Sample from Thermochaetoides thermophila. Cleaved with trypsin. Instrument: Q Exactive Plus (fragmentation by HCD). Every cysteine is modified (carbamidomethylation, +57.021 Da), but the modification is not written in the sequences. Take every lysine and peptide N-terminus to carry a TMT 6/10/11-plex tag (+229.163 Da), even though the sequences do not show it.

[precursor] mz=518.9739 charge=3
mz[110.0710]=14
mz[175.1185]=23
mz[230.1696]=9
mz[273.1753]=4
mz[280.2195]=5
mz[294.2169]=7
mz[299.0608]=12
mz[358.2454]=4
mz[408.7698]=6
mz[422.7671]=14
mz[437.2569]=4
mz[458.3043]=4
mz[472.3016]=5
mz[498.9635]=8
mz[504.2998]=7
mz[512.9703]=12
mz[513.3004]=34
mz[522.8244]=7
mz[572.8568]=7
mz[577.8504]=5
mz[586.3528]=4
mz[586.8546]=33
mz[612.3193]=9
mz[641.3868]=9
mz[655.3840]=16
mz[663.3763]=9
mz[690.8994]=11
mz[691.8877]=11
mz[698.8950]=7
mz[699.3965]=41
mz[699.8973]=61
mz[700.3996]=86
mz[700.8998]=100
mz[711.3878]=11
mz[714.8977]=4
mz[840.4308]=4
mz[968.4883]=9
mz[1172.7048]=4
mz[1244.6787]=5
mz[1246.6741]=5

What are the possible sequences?
1. KQEVTQHAR, probability 99%

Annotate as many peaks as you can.
imm H: 110.0710
y1: 175.1185
intact tag: 230.1696
b1^2+: 294.2169
b2^2+: 358.2454
b3^2+: 422.7671
b4^2+: 472.3016
parent-H2O^3+: 512.9703
parent-NH3^3+: 513.3004
b5^2+: 522.8244
b6-H2O^2+: 577.8504
b6^2+: 586.8546
y5: 612.3193
b7^2+: 655.3840
b8^2+: 690.8994
y6: 711.3878
y7: 840.4308
y8: 968.4883
b6: 1172.7048